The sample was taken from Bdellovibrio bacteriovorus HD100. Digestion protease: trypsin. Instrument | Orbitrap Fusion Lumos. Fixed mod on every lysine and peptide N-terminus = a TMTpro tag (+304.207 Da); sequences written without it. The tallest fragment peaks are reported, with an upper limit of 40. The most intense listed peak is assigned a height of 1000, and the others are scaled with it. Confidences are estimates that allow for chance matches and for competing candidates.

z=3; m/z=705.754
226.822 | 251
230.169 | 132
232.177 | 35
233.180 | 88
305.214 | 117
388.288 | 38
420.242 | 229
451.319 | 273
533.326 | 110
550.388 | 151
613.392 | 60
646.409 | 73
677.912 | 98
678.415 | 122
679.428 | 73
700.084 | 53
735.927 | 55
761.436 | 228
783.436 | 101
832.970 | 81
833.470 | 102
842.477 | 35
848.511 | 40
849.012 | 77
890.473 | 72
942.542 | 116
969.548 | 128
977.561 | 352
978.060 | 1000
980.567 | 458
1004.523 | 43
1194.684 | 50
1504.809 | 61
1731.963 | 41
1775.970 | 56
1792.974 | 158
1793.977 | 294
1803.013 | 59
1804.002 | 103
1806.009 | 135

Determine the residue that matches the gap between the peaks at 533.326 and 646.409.
The two peaks differ by 113.083; this matches leucine or isoleucine (L/I), residue mass 113.084.

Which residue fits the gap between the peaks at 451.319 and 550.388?
The observed gap, 99.069, agrees with the residue mass of valine (V), 99.068.

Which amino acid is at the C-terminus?
The residue is lysine (K).

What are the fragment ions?
305.21 whole tag; 420.24 b1; 451.32 y1; 533.33 b2; 550.39 y2; 613.39 y5^2; 646.41 b3; 677.91 y6^2; 678.42 y6^2 iso1; 679.43 y3; 700.08 prec-NH3^3; 761.44 b4; 783.44 b8^2; 832.97 b9^2; 833.47 b9^2 iso1; 848.51 y9^2; 849.01 y9^2 iso1; 890.47 b5; 1004.52 b6

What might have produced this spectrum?
DLLDENKEVK [high, 99%]

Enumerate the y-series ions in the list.
y1, y2, y3, y5, y6 and y9.

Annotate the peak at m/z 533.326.
The signal at m/z 533.326 corresponds to b2, namely the first 2 residues (DL), charge 1+.

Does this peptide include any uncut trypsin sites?
1 (after K7).